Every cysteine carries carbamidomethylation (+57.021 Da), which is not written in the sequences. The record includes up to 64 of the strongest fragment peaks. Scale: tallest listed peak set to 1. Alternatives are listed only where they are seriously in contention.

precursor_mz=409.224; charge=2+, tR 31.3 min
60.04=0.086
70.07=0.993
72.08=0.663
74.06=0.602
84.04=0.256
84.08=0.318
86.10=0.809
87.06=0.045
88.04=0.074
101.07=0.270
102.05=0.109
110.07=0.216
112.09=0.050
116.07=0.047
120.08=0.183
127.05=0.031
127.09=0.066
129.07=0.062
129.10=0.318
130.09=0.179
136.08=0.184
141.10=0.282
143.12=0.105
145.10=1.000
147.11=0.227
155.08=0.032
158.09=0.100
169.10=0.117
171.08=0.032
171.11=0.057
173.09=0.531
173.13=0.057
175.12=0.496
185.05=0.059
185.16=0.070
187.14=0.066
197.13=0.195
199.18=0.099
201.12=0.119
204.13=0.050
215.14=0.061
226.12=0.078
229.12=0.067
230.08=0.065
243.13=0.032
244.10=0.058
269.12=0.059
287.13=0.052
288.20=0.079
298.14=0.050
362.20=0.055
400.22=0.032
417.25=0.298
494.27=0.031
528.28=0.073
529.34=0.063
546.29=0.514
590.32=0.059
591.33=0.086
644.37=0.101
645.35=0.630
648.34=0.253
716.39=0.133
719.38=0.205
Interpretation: TAVELER
Confidence in the match: 99%
Alternatives: none found
Cleavages seen: 5 of 6
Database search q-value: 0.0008
Protein: Phosphatase and actin regulator (MEDL_6413, A0A8S3Q2Z7)
Residues: 99-105
Species: Mytilus edulis
Measured neutral mass: 816.433 Da
Residues the ladder does not order: L5-E6
Explained peaks:
imm(V) 72.08
a(1) 74.06
imm(E-18) 84.04
imm(L/I) 86.10
imm(E) 102.05
imm(R-17) 112.09
int. AV-28 143.12
a(2) 145.10
b(2)-18 155.08
y(1)-17 158.09
int. AV 171.11
b(2) 173.09
y(1) 175.12
int. VE-28 201.12
int. EL-28 215.14
int. VE 229.12
int. EL 243.13
y(2)-17 287.13
prec-18^2 400.22
y(3) 417.25
y(4)-18 528.28
y(4) 546.29
y(5) 645.35
y(6) 716.39

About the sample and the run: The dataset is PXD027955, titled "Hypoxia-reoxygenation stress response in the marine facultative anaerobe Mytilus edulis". Organism of origin: Mytilus edulis. Experimental condition: material: digestive gland mitochondria; extract: phosphoprotein enrichment; treatment: normoxic control. Protein digestion was performed with trypsin. MS used: Q Exactive.